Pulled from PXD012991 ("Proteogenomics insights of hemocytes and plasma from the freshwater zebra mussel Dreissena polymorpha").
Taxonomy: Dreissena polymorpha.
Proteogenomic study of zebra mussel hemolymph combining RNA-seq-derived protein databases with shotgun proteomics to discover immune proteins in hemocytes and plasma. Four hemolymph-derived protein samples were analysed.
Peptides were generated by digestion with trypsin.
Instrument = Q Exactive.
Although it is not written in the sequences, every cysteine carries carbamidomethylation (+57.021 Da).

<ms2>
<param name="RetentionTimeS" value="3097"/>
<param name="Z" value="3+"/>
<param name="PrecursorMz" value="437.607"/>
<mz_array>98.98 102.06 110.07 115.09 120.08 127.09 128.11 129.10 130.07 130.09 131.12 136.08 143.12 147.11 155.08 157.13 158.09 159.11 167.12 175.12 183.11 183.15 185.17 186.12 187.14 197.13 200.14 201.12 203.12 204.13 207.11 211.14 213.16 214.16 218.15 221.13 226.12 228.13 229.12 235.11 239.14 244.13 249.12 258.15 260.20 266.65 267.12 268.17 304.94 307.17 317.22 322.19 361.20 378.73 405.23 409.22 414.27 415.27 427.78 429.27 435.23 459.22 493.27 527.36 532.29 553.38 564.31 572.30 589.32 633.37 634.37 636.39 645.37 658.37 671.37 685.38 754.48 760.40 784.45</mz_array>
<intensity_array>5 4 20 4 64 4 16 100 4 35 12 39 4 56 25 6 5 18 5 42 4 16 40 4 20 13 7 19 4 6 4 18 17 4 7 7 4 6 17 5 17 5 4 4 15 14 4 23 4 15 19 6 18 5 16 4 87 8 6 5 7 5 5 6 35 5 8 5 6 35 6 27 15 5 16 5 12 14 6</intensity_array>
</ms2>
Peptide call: VLTDKNIIPGIK
Match probability: 99%
Theoretical neutral mass: 1309.7969 Da
Matched intensity: 38%
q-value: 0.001
Protein: Fructose-bisphosphate aldolase (DPMN_014595, A0A9D4N9G8)
Neutral mass: 1309.799 Da
Order taken from the database: V1-L2, T3-K5
Ion assignments:
* 129.10 = y_1-H2O
* 414.27 = y_4
* 147.11 = y_1
* 185.17 = a_2
* 130.09 = y_1-NH3
* 268.17 = int IPG
* 317.22 = y_3
* 159.11 = y_3^2
* 213.16 = b_2
* 671.37 = b_6
* 260.20 = y_2
* 754.48 = y_7
* 784.45 = b_7
* 527.36 = y_5
* 459.22 = int TDKN